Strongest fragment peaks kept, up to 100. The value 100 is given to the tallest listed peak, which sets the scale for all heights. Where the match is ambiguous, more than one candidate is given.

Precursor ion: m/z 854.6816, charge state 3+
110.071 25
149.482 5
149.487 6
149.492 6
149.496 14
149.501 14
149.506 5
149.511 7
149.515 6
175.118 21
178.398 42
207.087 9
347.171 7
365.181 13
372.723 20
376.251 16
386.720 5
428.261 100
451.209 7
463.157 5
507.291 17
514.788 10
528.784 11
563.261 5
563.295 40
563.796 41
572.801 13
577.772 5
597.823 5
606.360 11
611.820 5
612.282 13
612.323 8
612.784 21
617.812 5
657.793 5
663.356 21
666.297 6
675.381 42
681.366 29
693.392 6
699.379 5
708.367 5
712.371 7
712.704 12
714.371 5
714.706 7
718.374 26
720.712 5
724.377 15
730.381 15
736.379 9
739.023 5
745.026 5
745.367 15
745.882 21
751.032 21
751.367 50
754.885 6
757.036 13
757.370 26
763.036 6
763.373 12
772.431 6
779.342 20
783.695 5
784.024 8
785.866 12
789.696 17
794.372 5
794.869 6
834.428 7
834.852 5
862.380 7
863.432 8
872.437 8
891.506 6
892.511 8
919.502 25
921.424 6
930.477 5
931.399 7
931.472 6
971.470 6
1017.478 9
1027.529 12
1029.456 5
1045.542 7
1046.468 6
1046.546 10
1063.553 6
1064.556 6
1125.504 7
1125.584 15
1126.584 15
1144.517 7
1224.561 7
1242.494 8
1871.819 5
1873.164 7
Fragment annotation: imm(H) (110.071); y1 (175.118); b1 (376.251); y4 (428.261); int(PPST(ph)) (463.157); b2 (507.291); b7-H3PO4^2+ (528.784); b7^2+ (577.772); b3 (606.360); b8-H3PO4^2+ (612.282); b4-H3PO4 (675.381); y7-H3PO4 (681.366); b5-H3PO4 (772.431); y7 (779.342); y8-H3PO4 (862.380); b6-H3PO4 (919.502); b6 (1017.478); y10-H3PO4 (1046.468)
ID: (tmtpro)-AMVS(ph)PFHS(ph)PPST(ph)PSS(ph)PGVR
Estimated probability: 0.85
Other contenders: (tmtpro)-AMVS(ph)PFHS(ph)PPST(ph)PS(ph)SPGVR (0.10)
The doubt is over which residue is modified.
PTMs: a TMTpro tag on the N-terminus, phosphorylation on S4, phosphorylation on S8, phosphorylation on T12 and phosphorylation on S15 | Mass error: +1.5 ppm | Matched intensity: 29% | Organism: Homo sapiens | Observed mass: 2561.023 Da

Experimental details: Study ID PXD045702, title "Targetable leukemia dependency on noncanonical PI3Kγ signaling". Organism(s): Homo sapiens. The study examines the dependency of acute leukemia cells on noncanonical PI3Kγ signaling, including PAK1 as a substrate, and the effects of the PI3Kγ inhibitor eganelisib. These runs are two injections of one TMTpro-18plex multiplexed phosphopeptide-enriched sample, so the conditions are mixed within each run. Enzymatic digestion was performed using trypsin. MS instrument: Orbitrap Fusion Lumos | fragmentation: HCD.